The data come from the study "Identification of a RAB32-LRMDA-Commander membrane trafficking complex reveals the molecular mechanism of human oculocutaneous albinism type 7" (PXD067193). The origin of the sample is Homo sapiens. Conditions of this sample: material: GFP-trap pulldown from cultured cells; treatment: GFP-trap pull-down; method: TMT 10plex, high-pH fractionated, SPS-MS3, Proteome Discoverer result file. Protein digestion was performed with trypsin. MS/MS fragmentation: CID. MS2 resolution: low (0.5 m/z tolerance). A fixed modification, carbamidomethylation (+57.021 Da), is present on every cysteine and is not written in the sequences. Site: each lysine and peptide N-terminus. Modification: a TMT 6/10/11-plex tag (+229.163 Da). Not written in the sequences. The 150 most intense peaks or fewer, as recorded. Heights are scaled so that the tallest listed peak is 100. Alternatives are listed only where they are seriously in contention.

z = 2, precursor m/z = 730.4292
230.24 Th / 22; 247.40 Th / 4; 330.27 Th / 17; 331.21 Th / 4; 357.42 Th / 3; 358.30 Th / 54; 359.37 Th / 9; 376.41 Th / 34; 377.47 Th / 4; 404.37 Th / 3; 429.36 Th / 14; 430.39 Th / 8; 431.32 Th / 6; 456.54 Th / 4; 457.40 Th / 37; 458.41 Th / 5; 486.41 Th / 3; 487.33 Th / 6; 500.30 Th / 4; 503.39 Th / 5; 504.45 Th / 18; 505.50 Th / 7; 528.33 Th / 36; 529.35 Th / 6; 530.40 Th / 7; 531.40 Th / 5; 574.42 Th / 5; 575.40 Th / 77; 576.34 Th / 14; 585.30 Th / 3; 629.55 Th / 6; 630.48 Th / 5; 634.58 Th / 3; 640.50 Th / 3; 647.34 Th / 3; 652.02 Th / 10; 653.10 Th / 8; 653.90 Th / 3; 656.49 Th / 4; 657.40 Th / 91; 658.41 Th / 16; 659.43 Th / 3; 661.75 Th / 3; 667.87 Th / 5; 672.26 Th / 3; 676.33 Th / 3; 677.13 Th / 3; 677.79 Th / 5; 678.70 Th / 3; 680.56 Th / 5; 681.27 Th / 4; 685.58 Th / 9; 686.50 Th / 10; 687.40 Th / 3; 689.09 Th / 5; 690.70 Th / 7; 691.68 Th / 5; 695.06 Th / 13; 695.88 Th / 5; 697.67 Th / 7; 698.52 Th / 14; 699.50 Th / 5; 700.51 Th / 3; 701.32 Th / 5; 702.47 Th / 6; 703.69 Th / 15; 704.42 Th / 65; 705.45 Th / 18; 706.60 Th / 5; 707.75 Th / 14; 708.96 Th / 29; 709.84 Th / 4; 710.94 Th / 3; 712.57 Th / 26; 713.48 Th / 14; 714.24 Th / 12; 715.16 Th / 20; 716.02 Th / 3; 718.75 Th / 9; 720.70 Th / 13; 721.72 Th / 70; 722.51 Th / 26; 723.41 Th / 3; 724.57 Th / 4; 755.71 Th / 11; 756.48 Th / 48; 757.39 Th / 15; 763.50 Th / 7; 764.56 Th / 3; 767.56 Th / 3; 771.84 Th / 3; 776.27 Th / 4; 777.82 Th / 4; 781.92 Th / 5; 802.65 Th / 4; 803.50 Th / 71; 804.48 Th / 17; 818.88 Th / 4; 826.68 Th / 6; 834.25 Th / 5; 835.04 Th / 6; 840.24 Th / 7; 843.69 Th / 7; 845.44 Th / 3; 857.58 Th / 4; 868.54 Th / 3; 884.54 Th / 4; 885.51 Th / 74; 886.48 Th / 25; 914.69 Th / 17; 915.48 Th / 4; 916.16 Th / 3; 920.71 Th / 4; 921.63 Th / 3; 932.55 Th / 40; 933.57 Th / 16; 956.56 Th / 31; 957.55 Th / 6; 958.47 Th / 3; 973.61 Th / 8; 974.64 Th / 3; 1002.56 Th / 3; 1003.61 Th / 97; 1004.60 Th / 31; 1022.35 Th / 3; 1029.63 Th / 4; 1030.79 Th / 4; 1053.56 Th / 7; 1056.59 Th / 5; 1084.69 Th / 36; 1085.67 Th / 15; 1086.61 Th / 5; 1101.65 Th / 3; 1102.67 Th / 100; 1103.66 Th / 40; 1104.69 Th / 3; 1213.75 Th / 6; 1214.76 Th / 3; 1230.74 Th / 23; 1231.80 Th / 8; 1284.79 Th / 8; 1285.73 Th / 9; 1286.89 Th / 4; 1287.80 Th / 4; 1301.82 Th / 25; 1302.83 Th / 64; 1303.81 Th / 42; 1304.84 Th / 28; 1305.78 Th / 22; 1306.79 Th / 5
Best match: QVAEVEAQK
Est. probability: 99%
Alternative assignments: none
Modifications: only the fixed ones
Chemical formula: C58[13C]8H112N14[15N]2O20
Monoisotopic mass: 1458.8448 Da
Mass error: -0.6 ppm
Intensity explained: 59%
Bond coverage: 8 of 8
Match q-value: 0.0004
Source protein: Golgin subfamily A member 4 (GOLGA4, Q13439)
Protein positions: 841-849
Taxon: Homo sapiens
Precursor neutral mass: 1458.844 Da
Residues the ladder does not order: none
Annotation: 330.27 [a1], 358.30 [b1], 359.37 [b1 iso1], 376.41 [y1], 377.47 [y1 iso1], 429.36 [a2], 457.40 [b2], 458.41 [b2 iso1], 487.33 [y2-NH3], 500.30 [a3], 504.45 [y2], 505.50 [y2 iso1], 528.33 [b3], 529.35 [b3 iso1], 575.40 [y3], 576.34 [y3 iso1], 657.40 [b4], 658.41 [b4 iso1], 686.50 [y4-H2O], 704.42 [y4], 705.45 [y4 iso1], 721.72 [parent-H2O 2+], 756.48 [b5], 757.39 [b5 iso1], 803.50 [y5], 804.48 [y5 iso1], 868.54 [b6-NH3], 885.51 [b6], 886.48 [b6 iso1], 932.55 [y6], 933.57 [y6 iso1], 956.56 [b7], 957.55 [b7 iso1], 1003.61 [y7], 1004.60 [y7 iso1], 1084.69 [b8], 1102.67 [y8], 1103.66 [y8 iso1]